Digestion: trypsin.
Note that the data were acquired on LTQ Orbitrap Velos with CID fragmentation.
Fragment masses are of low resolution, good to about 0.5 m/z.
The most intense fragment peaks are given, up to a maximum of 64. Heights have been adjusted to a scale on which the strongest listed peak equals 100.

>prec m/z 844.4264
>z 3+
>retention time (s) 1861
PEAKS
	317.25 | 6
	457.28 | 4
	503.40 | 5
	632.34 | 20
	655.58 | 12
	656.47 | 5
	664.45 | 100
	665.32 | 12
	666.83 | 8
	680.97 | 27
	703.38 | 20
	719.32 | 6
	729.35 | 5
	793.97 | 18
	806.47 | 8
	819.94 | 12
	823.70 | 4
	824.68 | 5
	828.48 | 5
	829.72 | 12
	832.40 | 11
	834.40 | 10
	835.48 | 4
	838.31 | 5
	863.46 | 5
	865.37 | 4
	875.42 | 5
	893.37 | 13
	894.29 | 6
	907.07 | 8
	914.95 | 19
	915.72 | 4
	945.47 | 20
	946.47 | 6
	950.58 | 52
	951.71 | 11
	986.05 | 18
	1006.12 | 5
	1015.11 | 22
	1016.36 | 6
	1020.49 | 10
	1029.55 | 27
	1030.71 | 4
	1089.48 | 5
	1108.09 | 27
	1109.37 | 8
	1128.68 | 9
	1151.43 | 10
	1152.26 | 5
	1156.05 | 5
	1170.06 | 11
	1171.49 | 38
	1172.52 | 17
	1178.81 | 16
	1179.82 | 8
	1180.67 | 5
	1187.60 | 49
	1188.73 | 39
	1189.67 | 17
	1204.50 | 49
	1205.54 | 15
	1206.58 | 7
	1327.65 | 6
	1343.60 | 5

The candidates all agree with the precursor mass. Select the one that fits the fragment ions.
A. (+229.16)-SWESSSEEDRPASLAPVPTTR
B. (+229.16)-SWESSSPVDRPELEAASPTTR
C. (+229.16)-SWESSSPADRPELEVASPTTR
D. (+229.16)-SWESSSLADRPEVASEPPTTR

The answer is (+229.16)-SWESSSPVDRPELEAASPTTR, option B. The number of matched b and y ions is 17 for A, 28 for B, 17 for C and 16 for D.

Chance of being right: 99%
Fragment annotation:
m/z 317.25: b1+
m/z 457.28: y4-NH3+
m/z 503.40: b2+
m/z 632.34: y6+ or b3+
m/z 664.45: y12++
m/z 680.97: b10++
m/z 703.38: y7+
m/z 719.32: b4+
m/z 729.35: b11++
m/z 793.97: b12++
m/z 806.47: b5+
m/z 819.94: y15++
m/z 832.40: y8+
m/z 863.46: y16++
m/z 865.37: a6+
m/z 875.42: b6-H2O+
m/z 893.37: b6+
m/z 894.29: b6+ 13C
m/z 907.07: y17++
m/z 914.95: b14++
m/z 945.47: y9+
m/z 946.47: y9+ 13C
m/z 950.58: y18++ or b15++
m/z 986.05: b16++
m/z 1006.12: y19-H2O++
m/z 1015.11: y19++
m/z 1020.49: b17-H2O++
m/z 1029.55: b17++
m/z 1089.48: b8+
m/z 1108.09: y20++
m/z 1128.68: b19++
m/z 1170.06: b20-H2O++
m/z 1171.49: y11+
m/z 1172.52: y11+ 13C
m/z 1204.50: b9+
m/z 1205.54: b9+ 13C
m/z 1327.65: y12+
m/z 1343.60: b10-NH3+